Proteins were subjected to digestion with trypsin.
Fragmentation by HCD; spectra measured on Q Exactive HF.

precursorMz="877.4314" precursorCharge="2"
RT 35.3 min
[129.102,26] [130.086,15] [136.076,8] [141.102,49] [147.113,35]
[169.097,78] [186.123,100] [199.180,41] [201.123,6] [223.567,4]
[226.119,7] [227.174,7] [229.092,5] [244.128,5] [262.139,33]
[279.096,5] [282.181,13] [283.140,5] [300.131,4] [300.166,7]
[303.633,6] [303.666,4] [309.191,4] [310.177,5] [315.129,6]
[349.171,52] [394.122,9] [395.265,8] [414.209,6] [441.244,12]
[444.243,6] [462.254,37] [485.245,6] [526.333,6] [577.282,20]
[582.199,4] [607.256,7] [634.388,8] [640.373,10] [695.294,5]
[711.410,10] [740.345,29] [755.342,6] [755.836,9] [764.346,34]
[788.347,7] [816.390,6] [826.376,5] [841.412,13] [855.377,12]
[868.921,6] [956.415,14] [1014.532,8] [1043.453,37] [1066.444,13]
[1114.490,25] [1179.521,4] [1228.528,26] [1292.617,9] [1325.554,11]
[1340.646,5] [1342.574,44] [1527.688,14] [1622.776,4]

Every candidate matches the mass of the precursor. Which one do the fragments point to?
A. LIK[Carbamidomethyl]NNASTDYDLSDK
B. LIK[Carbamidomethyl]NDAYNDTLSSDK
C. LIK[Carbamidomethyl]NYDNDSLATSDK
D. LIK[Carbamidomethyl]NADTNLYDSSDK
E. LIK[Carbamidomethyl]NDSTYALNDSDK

It is A, LIK[Carbamidomethyl]NNASTDYDLSDK.

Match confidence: 90%
Interpreted peaks: 129.10 (y1-H2O) | 130.09 (y1-NH3) | 136.08 (imm(Y)) | 147.11 (y1) | 199.18 (a2) | 201.12 (int LS) | 227.17 (b2) | 229.09 (int NN) | 244.13 (y2-H2O) | 262.14 (y2) | 279.10 (int DY) | 300.13 (int NNA) | 300.17 (int K[Carbamidomethyl]N) | 349.17 (y3) | 394.12 (int DYD) | 395.27 (b3-NH3) | 414.21 (int K[Carbamidomethyl]NN) | 441.24 (b8-H2O++) | 444.24 (y4-H2O) | 462.25 (y4) | 485.25 (int K[Carbamidomethyl]NNA) | 526.33 (b4) | 577.28 (y5) | 640.37 (b5) | 711.41 (b6) | 740.35 (y6) | 755.34 (y13-H2O++) | 755.84 (y13-NH3++) | 764.35 (y13++) | 855.38 (y7) | 868.92 (precursor-NH3++) | 956.42 (y8) | 1014.53 (b9) | 1043.45 (y9) | 1114.49 (y10) | 1228.53 (y11) | 1292.62 (b11) | 1325.55 (y12-NH3) | 1342.57 (y12) | 1527.69 (y13) | 1622.78 (y14-H2O)